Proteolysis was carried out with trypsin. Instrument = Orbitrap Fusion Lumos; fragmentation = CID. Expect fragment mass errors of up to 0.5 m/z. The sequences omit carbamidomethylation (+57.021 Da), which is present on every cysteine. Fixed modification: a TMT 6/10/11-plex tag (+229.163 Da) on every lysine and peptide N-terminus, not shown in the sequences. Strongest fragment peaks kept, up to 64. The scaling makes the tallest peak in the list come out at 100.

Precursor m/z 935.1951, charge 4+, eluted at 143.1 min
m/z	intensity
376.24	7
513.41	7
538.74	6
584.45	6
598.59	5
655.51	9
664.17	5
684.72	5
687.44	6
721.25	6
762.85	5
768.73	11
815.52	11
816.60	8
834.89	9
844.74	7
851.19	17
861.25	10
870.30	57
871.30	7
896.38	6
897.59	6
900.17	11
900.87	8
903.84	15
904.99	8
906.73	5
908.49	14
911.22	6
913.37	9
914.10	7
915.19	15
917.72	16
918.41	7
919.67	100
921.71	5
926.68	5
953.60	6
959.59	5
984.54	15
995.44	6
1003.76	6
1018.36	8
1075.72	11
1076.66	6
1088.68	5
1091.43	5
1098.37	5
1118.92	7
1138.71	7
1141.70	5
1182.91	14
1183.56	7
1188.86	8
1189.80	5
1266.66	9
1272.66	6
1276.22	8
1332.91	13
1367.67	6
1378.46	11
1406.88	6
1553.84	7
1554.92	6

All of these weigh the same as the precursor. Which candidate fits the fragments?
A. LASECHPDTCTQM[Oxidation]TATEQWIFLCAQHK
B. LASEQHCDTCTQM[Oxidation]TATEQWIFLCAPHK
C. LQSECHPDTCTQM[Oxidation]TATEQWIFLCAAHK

Best fit: C
How many b and y ions match? 7 for A, 4 for B and 18 for C.

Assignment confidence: 99%
Assignments: {"917.72": "b13²⁺", "984.54": "b6", "1182.91": "b18²⁺", "908.49": "b13-H2O²⁺", "815.52": "y5", "1075.72": "y7", "655.51": "y4", "1266.66": "b19-H2O²⁺", "1188.86": "y8", "513.41": "y2", "376.24": "y1", "584.45": "y3", "687.44": "b4", "1076.66": "y7 M+1", "1003.76": "b15²⁺", "1189.80": "y8 M+1"}